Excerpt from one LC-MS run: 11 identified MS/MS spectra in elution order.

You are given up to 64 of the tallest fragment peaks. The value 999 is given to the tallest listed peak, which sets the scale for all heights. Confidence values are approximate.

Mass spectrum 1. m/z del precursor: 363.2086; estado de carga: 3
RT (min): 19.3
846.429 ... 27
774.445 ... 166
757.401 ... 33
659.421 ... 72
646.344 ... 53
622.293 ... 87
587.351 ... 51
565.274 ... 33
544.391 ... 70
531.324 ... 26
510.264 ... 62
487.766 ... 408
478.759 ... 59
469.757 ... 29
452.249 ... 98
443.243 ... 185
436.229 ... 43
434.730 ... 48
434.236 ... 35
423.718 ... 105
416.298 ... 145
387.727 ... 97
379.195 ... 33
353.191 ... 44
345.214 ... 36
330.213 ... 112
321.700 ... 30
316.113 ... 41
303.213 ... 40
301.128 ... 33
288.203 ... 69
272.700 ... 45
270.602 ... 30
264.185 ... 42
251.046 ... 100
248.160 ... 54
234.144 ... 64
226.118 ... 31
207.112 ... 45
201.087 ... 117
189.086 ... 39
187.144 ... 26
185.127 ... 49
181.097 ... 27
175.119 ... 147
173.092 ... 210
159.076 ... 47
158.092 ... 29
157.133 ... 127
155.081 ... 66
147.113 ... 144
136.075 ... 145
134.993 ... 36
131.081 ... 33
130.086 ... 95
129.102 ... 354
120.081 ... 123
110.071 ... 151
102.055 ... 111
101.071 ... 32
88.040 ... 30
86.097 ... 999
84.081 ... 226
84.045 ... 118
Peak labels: {"86.10": "imm. L/I", "487.77": "y8^2+", "129.10": "y1-H2O", "84.08": "imm. K-NH3", "173.09": "internal-AE-CO", "443.24": "y7-H2O^2+", "774.45": "y6", "416.30": "y3", "147.11": "y1", "157.13": "a2", "84.05": "imm. E-H2O", "201.09": "internal-AE", "330.21": "y5^2+", "102.06": "imm. E", "452.25": "y7^2+", "387.73": "y6^2+", "130.09": "y1-NH3", "659.42": "y5", "544.39": "y4", "478.76": "y8-H2O^2+", "185.13": "b2", "272.70": "y4^2+", "264.19": "y4-NH3^2+", "316.11": "internal-AED", "303.21": "y2", "321.70": "y5-NH3^2+", "88.04": "imm. D"}
Sequence: LAEDDKIRK (confidence 0.99)
Mods: none
Elemental formula: C46H82N14O16
Monoisotopic mass: 1086.6033 Da
Precursor mass error: +0.6 ppm
Bond coverage: 8 of 8

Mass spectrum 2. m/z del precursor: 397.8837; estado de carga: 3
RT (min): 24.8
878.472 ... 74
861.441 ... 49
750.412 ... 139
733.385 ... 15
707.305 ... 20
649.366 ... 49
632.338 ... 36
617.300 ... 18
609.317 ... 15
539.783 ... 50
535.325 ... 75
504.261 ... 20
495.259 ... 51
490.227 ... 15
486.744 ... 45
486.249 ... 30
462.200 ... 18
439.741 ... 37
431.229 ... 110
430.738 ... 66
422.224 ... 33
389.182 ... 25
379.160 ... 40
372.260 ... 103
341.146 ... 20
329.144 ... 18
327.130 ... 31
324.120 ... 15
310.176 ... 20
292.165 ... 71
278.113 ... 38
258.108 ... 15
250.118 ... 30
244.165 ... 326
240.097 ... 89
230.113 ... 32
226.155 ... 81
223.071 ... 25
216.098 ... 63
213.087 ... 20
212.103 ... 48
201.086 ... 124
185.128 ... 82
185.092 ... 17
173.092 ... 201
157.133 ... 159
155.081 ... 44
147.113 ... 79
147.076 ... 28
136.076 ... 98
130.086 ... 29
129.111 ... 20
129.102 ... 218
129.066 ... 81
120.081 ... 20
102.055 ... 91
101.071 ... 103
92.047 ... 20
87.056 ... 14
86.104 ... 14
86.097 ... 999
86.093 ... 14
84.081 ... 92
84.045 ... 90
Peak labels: {"86.10": "imm. L/I", "244.17": "y2", "129.10": "y1-H2O", "173.09": "internal-AE-CO", "157.13": "a2", "750.41": "y6", "201.09": "internal-AE", "431.23": "y7-NH3^2+", "372.26": "y3", "101.07": "imm. Q", "136.08": "imm. Y", "84.08": "imm. K-NH3", "102.06": "imm. E", "84.05": "imm. E-H2O", "240.10": "internal-EQ-H2O", "185.13": "b2", "226.16": "y2-H2O", "147.11": "y1", "535.33": "y4", "878.47": "y7", "292.17": "internal-YK", "430.74": "y7-H2O^2+", "216.10": "internal-TN", "495.26": "y8-H2O^2+", "539.78": "y9^2+", "861.44": "y7-NH3", "649.37": "y5", "212.10": "internal-QT-H2O", "379.16": "internal-TNY", "278.11": "internal-NY", "439.74": "y7^2+", "632.34": "y5-NH3", "230.11": "internal-QT", "250.12": "internal-NY-CO", "130.09": "y1-NH3", "504.26": "y8^2+", "329.14": "internal-AEQ", "733.39": "y6-NH3", "258.11": "internal-EQ", "87.06": "imm. N"}
Sequence: IAEQTNYKPK (confidence 0.99)
Mods: none
Elemental formula: C53H86N14O17
Monoisotopic mass: 1190.6295 Da
Precursor mass error: -0.2 ppm
Bond coverage: 9 of 9

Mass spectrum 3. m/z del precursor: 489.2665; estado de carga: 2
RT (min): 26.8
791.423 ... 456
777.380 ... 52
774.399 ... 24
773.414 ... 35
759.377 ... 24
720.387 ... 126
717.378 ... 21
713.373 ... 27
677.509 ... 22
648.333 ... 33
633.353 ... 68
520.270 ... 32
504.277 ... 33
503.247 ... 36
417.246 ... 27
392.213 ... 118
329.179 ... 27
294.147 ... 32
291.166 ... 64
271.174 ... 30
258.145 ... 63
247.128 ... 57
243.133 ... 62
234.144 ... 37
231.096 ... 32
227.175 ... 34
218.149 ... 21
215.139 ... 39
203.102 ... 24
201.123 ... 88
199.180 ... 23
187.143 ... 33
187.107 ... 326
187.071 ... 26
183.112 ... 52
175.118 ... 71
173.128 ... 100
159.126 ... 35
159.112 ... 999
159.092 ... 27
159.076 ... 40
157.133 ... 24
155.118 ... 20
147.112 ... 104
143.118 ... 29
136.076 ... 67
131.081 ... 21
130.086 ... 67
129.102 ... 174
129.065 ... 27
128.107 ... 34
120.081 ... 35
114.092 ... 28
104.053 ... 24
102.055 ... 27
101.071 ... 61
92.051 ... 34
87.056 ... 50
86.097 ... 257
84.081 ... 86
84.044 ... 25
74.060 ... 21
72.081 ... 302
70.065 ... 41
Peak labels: {"159.11": "a2", "791.42": "y8", "187.11": "b2", "72.08": "imm. V", "86.10": "imm. L/I", "129.10": "y1-H2O", "720.39": "y7", "392.21": "y4", "147.11": "y1", "173.13": "internal-SI-CO", "201.12": "internal-SI", "84.08": "imm. K-NH3", "633.35": "y6", "130.09": "y1-NH3", "291.17": "y3", "258.15": "b3", "101.07": "imm. Q", "183.11": "internal-SI-H2O", "159.08": "internal-AS", "234.14": "y2", "503.25": "y5-NH3", "773.41": "y8-H2O", "520.27": "y5", "329.18": "internal-SIQ", "84.04": "imm. Q-NH3", "774.40": "y8-NH3", "131.08": "internal-AS-CO", "74.06": "imm. T"}
Sequence: SVASIQTGSK (confidence 0.99)
Mods: none
Elemental formula: C40H72N12O16
Monoisotopic mass: 976.5189 Da
Precursor mass error: -0.5 ppm
Bond coverage: 8 of 9

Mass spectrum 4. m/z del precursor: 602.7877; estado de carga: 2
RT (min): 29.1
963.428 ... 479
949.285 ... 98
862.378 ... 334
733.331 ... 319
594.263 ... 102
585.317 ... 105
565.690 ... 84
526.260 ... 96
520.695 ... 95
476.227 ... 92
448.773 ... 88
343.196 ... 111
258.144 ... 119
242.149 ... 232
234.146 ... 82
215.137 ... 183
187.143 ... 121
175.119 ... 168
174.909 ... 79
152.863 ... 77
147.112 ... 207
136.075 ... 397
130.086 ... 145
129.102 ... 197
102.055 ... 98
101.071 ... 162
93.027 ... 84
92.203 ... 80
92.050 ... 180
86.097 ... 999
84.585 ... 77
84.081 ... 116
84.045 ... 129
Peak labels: {"86.10": "imm. L/I", "963.43": "y8", "862.38": "y7", "733.33": "y6", "242.15": "b3", "147.11": "y1", "129.10": "y1-H2O", "215.14": "internal-LT", "101.07": "a2", "130.09": "y1-NH3", "84.05": "imm. E-H2O", "187.14": "internal-LT-CO", "258.14": "y2-H2O", "84.08": "imm. K-NH3", "343.20": "b4", "102.06": "imm. E", "476.23": "y4"}
Sequence: GALTEEQAEEK (confidence 0.90)
Mods: none
Elemental formula: C49H81N13O22
Monoisotopic mass: 1203.5619 Da
Precursor mass error: -0.9 ppm
Bond coverage: 5 of 10

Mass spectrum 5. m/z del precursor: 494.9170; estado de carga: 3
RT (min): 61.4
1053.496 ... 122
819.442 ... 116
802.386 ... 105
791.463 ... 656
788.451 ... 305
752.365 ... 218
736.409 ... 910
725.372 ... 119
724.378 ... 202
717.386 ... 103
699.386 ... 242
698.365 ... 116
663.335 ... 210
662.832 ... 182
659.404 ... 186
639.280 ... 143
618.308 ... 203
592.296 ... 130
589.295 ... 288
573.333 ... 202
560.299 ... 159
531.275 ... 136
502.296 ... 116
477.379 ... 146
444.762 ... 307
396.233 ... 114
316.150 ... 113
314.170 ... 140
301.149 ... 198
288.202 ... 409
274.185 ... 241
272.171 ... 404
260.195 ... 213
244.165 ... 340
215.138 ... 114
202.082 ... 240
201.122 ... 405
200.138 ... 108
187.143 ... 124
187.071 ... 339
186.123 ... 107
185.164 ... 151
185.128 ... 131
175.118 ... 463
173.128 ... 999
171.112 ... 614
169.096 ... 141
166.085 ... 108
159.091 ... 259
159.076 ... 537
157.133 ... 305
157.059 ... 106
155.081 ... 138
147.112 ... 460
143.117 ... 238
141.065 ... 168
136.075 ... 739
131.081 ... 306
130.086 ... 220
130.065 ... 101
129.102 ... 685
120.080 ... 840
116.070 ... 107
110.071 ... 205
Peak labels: {"736.41": "y6", "159.08": "a2", "175.12": "y1", "187.07": "b2", "274.19": "y2", "110.07": "imm. H", "560.30": "y10-CH4SO^2+", "592.30": "y10^2+", "502.30": "y4", "819.44": "y7-CH4SO"}
Sequence: DALSNVM[+15.9949]PHVEVR (confidence 0.99)
Mods: oxidation on M7
Elemental formula: C62H103N19O21S
Monoisotopic mass: 1481.7297 Da
Precursor mass error: -0.3 ppm
Bond coverage: 6 of 12

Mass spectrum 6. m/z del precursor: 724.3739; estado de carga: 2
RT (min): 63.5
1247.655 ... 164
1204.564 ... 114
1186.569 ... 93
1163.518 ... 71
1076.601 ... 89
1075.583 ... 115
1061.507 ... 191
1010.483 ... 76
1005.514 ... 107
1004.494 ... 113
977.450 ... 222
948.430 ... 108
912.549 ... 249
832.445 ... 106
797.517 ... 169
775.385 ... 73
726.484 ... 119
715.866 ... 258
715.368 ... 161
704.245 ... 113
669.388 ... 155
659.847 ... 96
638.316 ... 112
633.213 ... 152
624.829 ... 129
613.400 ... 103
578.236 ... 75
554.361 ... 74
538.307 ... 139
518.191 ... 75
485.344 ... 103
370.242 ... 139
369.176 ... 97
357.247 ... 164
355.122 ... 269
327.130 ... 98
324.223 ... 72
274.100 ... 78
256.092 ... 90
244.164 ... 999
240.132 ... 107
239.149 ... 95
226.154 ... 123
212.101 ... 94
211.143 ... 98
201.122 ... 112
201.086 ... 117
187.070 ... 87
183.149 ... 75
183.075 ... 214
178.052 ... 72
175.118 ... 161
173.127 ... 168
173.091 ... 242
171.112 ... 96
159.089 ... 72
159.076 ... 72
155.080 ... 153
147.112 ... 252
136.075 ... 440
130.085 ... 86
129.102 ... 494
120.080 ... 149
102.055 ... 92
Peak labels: {"244.16": "y2", "129.10": "y1-H2O", "136.08": "imm. Y", "355.12": "b4-H2O", "715.87": "parent-H2O^2+ 13C", "147.11": "y1", "912.55": "y8", "173.09": "a2", "183.08": "b2-H2O", "1247.66": "y11", "357.25": "y3", "715.37": "parent-H2O^2+", "370.24": "internal-LQK", "538.31": "y9^2+", "226.15": "y2-H2O", "726.48": "y6", "201.09": "b2", "704.25": "b7-H2O", "485.34": "y4", "613.40": "y5", "211.14": "internal-LP", "659.85": "y12^2+", "171.11": "internal-GL", "1186.57": "b11-H2O", "102.06": "a1", "187.07": "internal-EG", "130.09": "y1-NH3", "183.15": "internal-LP-CO", "159.08": "internal-EG-CO"}
Sequence: EAGDYEGLQKLPK (confidence 0.99)
Mods: none
Elemental formula: C64H102N16O22
Monoisotopic mass: 1446.7355 Da
Precursor mass error: -1.5 ppm
Bond coverage: 10 of 12

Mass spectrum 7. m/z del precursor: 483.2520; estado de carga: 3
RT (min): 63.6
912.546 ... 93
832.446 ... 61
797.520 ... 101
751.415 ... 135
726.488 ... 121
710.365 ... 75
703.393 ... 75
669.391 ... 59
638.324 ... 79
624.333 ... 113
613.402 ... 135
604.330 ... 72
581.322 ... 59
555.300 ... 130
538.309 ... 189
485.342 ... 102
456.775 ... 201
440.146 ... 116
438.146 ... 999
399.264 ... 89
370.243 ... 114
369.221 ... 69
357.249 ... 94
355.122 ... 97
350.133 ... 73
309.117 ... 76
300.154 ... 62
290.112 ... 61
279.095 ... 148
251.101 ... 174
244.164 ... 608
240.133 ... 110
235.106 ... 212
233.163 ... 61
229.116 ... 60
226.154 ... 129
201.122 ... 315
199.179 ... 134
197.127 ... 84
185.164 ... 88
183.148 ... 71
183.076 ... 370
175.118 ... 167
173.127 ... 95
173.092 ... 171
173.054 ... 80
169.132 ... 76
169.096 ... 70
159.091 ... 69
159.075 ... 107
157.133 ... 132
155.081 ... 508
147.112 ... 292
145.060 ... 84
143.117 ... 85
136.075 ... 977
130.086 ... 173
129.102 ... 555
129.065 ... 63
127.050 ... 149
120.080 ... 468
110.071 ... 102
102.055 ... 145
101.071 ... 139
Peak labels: {"136.08": "imm. Y", "244.16": "y2", "129.10": "y1-H2O", "183.08": "b2-H2O", "147.11": "y1", "456.78": "y8^2+", "538.31": "y9^2+", "130.09": "y1-NH3", "173.09": "a2", "102.06": "a1", "101.07": "imm. Q", "613.40": "y5", "226.15": "y2-H2O", "726.49": "y6", "370.24": "internal-LQK", "624.33": "y11^2+", "485.34": "y4", "355.12": "b4-H2O", "357.25": "y3", "912.55": "y8", "350.13": "internal-YEG", "300.15": "internal-EGL"}
Sequence: EAGDYEGLQKLPK (confidence 0.99)
Mods: none
Elemental formula: C64H102N16O22
Monoisotopic mass: 1446.7355 Da
Precursor mass error: -0.9 ppm
Bond coverage: 9 of 12

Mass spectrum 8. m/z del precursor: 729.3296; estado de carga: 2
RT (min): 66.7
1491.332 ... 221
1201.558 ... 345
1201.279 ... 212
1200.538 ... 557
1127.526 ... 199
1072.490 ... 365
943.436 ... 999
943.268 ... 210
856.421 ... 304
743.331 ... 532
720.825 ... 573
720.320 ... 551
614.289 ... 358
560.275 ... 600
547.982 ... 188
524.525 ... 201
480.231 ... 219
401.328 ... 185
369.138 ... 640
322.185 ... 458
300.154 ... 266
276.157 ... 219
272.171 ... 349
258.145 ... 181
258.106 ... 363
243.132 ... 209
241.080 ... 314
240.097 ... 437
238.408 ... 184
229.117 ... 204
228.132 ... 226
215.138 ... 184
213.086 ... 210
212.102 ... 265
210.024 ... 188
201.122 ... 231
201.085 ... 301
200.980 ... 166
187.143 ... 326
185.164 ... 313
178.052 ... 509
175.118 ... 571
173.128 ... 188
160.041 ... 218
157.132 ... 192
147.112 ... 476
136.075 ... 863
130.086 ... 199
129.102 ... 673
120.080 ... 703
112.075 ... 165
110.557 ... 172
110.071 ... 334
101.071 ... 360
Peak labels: {"943.44": "y7", "136.08": "imm. Y", "120.08": "imm. F", "369.14": "b3-NH3", "720.83": "parent-NH3^2+", "175.12": "y1", "1200.54": "y9", "720.32": "parent-H2O^2+", "743.33": "y5", "322.19": "y2", "240.10": "b2-H2O", "1072.49": "y8", "258.11": "b2", "101.07": "a1", "614.29": "y4", "241.08": "b2-NH3", "856.42": "y6", "201.12": "internal-SL", "243.13": "internal-LE", "173.13": "internal-SL-CO", "215.14": "internal-LE-CO"}
Sequence: QEQESLEYEFR (confidence 0.99)
Mods: none
Elemental formula: C63H92N16O24
Monoisotopic mass: 1456.6470 Da
Precursor mass error: -1.6 ppm
Bond coverage: 8 of 10

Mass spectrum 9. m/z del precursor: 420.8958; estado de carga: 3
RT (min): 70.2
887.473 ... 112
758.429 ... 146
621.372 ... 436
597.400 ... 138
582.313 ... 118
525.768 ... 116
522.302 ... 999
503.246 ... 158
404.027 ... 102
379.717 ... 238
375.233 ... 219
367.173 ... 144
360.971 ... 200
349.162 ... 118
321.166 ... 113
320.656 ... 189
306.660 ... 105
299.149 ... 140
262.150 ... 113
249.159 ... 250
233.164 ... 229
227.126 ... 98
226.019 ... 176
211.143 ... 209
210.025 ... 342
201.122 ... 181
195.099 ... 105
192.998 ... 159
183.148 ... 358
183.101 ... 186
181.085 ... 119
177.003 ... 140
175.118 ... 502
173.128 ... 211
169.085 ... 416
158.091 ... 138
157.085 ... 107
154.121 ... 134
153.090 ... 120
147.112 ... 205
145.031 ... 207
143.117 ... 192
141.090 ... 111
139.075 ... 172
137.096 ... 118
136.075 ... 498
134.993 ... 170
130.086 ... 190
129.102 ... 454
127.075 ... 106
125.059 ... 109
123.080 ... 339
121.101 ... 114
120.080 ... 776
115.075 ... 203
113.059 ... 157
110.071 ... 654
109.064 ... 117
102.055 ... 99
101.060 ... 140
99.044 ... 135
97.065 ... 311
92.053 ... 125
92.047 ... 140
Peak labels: {"522.30": "y4", "120.08": "imm. F", "110.07": "imm. H", "175.12": "y1", "136.08": "imm. Y", "621.37": "y5", "183.15": "a2", "379.72": "y6^2+", "375.23": "y3", "173.13": "internal-IS-CO", "211.14": "b2", "320.66": "b5^2+", "201.12": "internal-IS", "503.25": "b4", "758.43": "y6", "158.09": "y1-NH3", "582.31": "y9^2+", "525.77": "y8^2+", "262.15": "y2", "887.47": "y7", "102.06": "imm. E"}
Sequence: PLYEHVFISR (confidence 0.99)
Mods: none
Elemental formula: C60H89N15O15
Monoisotopic mass: 1259.6663 Da
Precursor mass error: -0.5 ppm
Bond coverage: 9 of 9

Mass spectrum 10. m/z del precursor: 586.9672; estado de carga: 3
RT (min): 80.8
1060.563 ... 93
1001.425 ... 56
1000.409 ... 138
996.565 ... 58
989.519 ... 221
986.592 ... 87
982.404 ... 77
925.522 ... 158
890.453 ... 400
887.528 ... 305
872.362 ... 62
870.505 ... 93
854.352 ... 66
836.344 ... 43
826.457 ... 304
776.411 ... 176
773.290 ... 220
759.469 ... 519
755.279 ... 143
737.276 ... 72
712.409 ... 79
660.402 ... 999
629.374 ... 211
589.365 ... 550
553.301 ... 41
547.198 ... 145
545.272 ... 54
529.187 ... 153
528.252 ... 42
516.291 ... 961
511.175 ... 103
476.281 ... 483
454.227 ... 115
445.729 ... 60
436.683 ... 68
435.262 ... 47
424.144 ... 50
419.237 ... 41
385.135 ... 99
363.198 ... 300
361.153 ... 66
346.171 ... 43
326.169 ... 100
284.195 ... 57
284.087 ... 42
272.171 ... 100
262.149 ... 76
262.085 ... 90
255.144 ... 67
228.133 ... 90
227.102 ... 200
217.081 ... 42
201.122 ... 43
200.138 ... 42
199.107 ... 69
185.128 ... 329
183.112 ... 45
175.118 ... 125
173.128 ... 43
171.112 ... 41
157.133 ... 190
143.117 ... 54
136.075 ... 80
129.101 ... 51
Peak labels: {"759.47": "y7", "887.53": "y8", "773.29": "b8", "529.19": "b6-H2O", "547.20": "b6", "755.28": "b8-H2O", "1000.41": "b10", "175.12": "y1", "454.23": "internal-PEVQ", "326.17": "internal-PEV", "385.14": "b4-H2O", "870.51": "y8-NH3", "986.59": "y9", "982.40": "b10-H2O", "262.15": "y2", "854.35": "b9-H2O", "872.36": "b9", "435.26": "y8-H2O^2+", "284.09": "b3-H2O"}
Sequence: EGDTGSPEVQIAILSSR (confidence 0.90)
Mods: none
Elemental formula: C73H123N21O29
Monoisotopic mass: 1757.8796 Da
Precursor mass error: +0.1 ppm
Bond coverage: 6 of 16

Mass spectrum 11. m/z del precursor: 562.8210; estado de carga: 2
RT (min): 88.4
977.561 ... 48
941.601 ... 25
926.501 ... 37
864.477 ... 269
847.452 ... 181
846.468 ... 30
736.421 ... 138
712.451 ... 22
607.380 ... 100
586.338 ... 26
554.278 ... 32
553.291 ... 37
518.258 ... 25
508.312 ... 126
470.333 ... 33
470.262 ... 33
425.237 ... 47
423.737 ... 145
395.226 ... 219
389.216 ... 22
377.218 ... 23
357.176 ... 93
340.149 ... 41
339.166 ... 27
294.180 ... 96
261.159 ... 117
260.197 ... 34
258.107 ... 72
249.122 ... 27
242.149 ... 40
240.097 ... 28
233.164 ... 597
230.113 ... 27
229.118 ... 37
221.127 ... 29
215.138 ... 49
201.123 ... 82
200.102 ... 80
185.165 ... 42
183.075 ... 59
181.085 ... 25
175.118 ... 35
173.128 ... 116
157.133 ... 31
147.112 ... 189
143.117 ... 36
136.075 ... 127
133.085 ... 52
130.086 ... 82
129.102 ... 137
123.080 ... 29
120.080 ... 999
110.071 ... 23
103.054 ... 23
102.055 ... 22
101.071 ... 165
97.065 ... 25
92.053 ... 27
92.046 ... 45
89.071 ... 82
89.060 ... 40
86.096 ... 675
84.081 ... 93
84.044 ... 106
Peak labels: {"120.08": "imm. F", "86.10": "imm. L/I", "233.16": "a2", "864.48": "y8", "147.11": "y1", "423.74": "y8-H2O^2+", "736.42": "y6", "129.10": "y1-H2O", "508.31": "y4", "261.16": "b2", "173.13": "internal-VT-CO", "84.04": "imm. E-H2O", "607.38": "y5", "357.18": "internal-AGEV", "84.08": "imm. K-NH3", "130.09": "y1-NH3", "201.12": "internal-VT", "258.11": "internal-AGE", "229.12": "internal-EV", "260.20": "y2", "846.47": "y8-H2O", "221.13": "internal-TF-CO", "240.10": "internal-AGE-H2O", "249.12": "internal-TF", "518.26": "b5", "102.06": "imm. E", "389.22": "b4"}
Sequence: LFAGEVTFLK (confidence 0.85)
Mods: none
Elemental formula: C55H85N11O14
Monoisotopic mass: 1123.6277 Da
Precursor mass error: -0.3 ppm
Bond coverage: 6 of 9

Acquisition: Protease: trypsin. Instrument: Q Exactive (fragmentation by HCD).